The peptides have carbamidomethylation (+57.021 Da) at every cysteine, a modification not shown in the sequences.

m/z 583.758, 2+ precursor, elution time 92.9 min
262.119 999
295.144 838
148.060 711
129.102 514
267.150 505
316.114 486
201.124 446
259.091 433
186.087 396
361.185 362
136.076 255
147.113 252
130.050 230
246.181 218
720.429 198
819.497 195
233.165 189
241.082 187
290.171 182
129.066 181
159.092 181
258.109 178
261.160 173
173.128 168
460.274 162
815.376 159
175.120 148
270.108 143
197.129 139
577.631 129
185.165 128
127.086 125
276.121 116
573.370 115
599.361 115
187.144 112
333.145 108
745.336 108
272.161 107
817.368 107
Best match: FNVWDTAGQE
Reliability: 99%
Other contenders: none
PTMs: none; Chemical formula: C52H71N13O18; Explained intensity: 38%; Bond coverage: 5 of 9; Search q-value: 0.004; Precursor neutral mass: 1165.501 Da; Residues whose order the peaks leave open: F1-N2, W4-A7
What each peak is:
262.119: b(2)
148.060: y(1)
316.114: y(3)-17
259.091: y(2)-17
361.185: b(3)
130.050: y(1)-18
159.092: immonium W
258.109: y(2)-18
276.121: y(2)
333.145: y(3)
745.336: b(6)-18
817.368: b(7)-17

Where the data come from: Origin (species): Cricetulus griseus. Conditions of this sample: strain: CHO-K1 (monoclonal antibody producing); material: cells; medium: SFM-II; treatment: 37 °C (no shift). Digestion enzyme: trypsin. Setup: Orbitrap Eclipse, HCD.